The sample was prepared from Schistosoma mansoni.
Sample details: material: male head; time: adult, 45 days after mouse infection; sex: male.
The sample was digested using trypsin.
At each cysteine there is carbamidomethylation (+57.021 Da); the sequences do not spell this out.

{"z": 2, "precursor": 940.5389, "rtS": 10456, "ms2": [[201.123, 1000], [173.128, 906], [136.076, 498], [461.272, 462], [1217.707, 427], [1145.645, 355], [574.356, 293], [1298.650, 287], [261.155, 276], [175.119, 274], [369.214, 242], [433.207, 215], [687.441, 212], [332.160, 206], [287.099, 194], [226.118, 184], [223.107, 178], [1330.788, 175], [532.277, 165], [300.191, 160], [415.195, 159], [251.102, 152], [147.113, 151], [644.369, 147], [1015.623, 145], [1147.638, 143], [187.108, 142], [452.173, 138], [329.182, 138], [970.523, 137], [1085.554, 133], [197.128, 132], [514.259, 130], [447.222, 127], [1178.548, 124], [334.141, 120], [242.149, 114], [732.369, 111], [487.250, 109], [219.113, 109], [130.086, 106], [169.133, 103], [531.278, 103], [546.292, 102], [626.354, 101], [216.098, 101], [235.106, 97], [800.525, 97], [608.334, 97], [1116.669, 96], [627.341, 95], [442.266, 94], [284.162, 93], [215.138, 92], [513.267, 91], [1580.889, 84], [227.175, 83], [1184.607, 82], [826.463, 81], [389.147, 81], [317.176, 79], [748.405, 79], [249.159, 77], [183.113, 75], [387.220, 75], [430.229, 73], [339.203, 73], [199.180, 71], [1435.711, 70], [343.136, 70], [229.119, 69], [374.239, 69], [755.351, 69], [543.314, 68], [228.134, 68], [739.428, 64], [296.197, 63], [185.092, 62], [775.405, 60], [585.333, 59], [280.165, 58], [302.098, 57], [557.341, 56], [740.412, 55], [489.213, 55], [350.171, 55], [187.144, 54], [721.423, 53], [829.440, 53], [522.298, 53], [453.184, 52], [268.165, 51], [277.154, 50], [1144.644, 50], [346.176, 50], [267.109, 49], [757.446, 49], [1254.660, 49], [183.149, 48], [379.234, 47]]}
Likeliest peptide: TVVSYITTSQLLLSLNK (almost certain, 99%)
Modifications: none
Theoretical neutral mass: 1879.0666 Da
Explained intensity: 55%
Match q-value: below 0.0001
Protein: F-ATPase gamma subunit (G4LVB6)
Residues: 187-203
Order not fixed by the main ion series: T1-V2, S9-Q10
Fragment assignments: 130.09 is y(1)-NH3 | 136.08 is imm Y | 147.11 is y(1) | 173.13 is a(2) | 183.11 is b(2)-H2O | 187.11 is internal-VS | 187.14 is internal-IT-CO | 197.13 is internal-IT-H2O | 199.18 is internal-LL-CO | 201.12 is b(2) | 215.14 is internal-IT | 216.10 is internal-SQ | 223.11 is internal-SY-CO | 227.18 is internal-LL | 228.13 is internal-LN | 242.15 is internal-QL | 249.16 is internal-YI-CO | 251.10 is internal-SY | 261.16 is y(2) | 277.15 is internal-YI | 300.19 is b(3) | 329.18 is internal-SQL | 332.16 is internal-VSY-H2O | 350.17 is internal-VSY | 369.21 is b(4)-H2O | 374.24 is y(3) | 387.22 is b(4) | 430.23 is internal-TSQL | 442.27 is internal-SQLL | 461.27 is y(4) | 532.28 is b(5)-H2O | 574.36 is y(5) | 687.44 is y(6) | 800.53 is y(7) | 1015.62 is y(9) | 1116.67 is y(10) | 1217.71 is y(11) | 1330.79 is y(12) | 1580.89 is y(14)
Likely also present: FAVEHNVDMVFASFIR/2 at m/z 941.47, with 175.12 is y(1) | 219.11 is b(2) | 447.22 is b(4) | 740.41 is y(6) | 970.52 is y(8) | 1184.61 is y(10) | 1298.65 is y(11) | 1435.71 is y(12)